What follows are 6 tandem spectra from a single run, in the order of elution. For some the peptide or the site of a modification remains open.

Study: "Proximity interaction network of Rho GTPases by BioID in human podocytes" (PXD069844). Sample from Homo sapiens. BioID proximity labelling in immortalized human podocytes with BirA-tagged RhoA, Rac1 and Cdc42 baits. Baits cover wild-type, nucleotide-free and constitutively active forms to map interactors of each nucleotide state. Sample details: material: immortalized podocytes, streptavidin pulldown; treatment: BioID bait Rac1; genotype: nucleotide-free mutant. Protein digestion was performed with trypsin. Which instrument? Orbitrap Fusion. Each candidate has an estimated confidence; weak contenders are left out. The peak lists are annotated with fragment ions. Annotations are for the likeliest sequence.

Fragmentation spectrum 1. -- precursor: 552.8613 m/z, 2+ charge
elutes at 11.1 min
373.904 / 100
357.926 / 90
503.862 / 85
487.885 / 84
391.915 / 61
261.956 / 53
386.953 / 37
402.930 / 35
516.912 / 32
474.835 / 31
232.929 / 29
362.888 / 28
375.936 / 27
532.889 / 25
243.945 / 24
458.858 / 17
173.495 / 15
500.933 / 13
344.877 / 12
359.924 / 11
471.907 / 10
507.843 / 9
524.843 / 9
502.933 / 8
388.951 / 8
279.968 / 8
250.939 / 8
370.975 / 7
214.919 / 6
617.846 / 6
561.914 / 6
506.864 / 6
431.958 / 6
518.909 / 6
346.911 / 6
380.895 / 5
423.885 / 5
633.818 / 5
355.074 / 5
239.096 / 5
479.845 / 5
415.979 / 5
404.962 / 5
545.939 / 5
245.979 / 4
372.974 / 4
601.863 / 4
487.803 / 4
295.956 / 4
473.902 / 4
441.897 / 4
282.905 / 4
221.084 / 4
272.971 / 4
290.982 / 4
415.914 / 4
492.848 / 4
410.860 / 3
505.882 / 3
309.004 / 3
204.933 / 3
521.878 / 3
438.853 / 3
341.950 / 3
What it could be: unassigned
Observed mass: 1103.708 Da

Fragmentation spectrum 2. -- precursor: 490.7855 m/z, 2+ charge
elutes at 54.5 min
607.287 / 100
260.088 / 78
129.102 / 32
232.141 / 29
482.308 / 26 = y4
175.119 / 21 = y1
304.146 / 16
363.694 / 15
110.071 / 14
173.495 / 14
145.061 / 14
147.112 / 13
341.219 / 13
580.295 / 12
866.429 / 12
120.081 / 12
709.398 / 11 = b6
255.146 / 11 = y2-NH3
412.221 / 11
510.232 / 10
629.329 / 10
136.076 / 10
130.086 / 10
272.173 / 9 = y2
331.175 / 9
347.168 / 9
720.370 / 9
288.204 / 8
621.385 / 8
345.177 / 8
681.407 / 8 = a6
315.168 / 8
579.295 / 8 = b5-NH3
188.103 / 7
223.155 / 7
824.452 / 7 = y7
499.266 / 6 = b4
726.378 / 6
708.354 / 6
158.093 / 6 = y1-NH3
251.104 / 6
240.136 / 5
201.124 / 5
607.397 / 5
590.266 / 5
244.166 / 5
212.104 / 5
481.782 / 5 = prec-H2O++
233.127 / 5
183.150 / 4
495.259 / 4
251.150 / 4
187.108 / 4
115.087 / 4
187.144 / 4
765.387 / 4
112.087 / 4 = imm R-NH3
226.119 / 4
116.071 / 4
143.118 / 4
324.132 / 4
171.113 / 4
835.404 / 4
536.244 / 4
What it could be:
- RDVQPLPR [45%]
Observed mass: 979.556 Da
Looks chimeric with: SGDLPYDGR/2 at m/z 490.23, with b2 145.061, y2 232.141, b3 260.088, y3 347.168, y4 510.232, y5 607.287, y6 720.370

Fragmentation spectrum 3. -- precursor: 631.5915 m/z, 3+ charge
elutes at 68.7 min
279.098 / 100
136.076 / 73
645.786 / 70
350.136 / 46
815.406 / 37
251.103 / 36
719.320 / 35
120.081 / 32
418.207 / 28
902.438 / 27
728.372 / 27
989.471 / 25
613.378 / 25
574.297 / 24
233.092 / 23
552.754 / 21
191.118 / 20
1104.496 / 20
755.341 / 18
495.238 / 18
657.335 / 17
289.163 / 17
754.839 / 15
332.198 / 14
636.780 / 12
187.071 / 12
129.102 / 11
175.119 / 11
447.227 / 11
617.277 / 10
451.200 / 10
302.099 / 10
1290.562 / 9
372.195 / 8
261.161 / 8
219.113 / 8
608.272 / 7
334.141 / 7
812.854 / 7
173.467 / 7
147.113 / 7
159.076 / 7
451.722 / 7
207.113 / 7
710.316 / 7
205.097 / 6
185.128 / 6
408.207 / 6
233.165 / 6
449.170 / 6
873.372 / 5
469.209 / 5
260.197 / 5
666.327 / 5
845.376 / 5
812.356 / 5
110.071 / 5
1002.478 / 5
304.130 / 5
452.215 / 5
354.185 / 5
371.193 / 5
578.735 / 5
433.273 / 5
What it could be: no peptide assigned
Observed mass: 1891.753 Da

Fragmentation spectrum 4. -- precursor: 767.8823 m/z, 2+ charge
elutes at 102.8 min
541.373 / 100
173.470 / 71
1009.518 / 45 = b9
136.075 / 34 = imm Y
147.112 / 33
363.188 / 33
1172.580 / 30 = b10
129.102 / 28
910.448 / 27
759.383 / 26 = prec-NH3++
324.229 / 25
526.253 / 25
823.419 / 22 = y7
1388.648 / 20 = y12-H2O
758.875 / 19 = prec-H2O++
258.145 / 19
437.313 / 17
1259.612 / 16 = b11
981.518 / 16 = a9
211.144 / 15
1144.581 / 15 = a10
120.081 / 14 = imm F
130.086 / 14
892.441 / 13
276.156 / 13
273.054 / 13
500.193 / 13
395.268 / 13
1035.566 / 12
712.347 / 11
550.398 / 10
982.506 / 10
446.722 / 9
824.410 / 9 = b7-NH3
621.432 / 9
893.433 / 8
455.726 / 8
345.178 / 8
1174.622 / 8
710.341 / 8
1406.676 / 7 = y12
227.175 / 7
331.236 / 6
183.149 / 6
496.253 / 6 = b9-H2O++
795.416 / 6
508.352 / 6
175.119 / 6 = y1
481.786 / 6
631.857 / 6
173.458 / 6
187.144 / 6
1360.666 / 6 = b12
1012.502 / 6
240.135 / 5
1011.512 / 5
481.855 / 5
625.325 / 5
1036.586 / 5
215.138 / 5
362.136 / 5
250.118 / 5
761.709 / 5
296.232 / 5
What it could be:
- KFSTFTEAPYSTR [40%]
Observed mass: 1533.750 Da

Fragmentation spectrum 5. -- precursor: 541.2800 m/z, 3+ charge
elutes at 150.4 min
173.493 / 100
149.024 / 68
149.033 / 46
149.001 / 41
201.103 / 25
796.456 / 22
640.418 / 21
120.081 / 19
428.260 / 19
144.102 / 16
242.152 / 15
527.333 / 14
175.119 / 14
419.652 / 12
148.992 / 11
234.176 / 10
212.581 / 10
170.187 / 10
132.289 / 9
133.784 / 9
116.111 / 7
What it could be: none found
Observed mass: 1620.818 Da

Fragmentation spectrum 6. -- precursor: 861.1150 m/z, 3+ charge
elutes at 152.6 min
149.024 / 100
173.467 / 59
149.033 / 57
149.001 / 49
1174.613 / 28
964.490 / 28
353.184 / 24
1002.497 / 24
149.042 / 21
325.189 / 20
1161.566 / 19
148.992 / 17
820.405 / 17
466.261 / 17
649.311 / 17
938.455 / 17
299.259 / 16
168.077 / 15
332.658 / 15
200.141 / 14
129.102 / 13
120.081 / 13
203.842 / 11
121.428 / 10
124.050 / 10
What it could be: unassigned
Observed mass: 2580.323 Da